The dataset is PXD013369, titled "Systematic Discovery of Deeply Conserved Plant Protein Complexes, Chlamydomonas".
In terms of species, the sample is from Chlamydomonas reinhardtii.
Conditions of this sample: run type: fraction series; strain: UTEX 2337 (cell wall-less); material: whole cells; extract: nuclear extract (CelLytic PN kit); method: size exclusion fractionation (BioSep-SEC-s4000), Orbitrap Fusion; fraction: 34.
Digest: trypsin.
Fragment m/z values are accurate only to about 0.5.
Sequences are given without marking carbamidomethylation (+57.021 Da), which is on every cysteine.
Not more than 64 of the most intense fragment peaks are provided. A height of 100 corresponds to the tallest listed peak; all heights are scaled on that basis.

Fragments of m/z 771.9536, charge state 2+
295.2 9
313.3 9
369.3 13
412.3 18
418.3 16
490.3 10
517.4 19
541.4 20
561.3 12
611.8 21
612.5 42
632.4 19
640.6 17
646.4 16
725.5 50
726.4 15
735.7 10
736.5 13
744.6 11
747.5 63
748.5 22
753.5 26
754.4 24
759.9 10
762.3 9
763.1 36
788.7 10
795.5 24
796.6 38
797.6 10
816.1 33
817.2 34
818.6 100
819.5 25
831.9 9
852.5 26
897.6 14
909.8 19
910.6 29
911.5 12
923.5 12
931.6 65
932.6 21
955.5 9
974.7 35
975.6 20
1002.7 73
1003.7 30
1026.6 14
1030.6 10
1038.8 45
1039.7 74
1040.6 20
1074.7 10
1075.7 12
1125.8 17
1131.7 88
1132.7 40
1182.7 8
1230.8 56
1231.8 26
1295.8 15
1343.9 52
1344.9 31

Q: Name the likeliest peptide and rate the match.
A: AKLVEAIATEVGLTK
Assignment confidence: firm, 99%

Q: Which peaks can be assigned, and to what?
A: [(295.2, "b3-H2O"), (313.3, "b3"), (412.3, "b4"), (418.3, "y4"), (517.4, "y5"), (541.4, "b5"), (612.5, "b6"), (646.4, "y6"), (725.5, "b7"), (726.4, "b7 M+1"), (736.5, "y14++"), (747.5, "y7"), (748.5, "y7 M+1"), (763.1, "p-H2O++"), (796.6, "b8"), (797.6, "b8 M+1"), (818.6, "y8"), (819.5, "y8 M+1"), (897.6, "b9"), (931.6, "y9"), (932.6, "y9 M+1"), (1002.7, "y10"), (1003.7, "y10 M+1"), (1026.6, "b10"), (1125.8, "b11"), (1131.7, "y11"), (1132.7, "y11 M+1"), (1182.7, "b12"), (1230.8, "y12"), (1231.8, "y12 M+1"), (1295.8, "b13"), (1343.9, "y13"), (1344.9, "y13 M+1")]

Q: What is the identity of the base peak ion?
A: m/z: 818.6 | Ion: y8 | Description: the last 8 residues (ATEVGLTK), charge 1+

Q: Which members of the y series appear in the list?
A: y4, y5, y6, y7, y8, y9, y10, y11, y12, y13 and y14.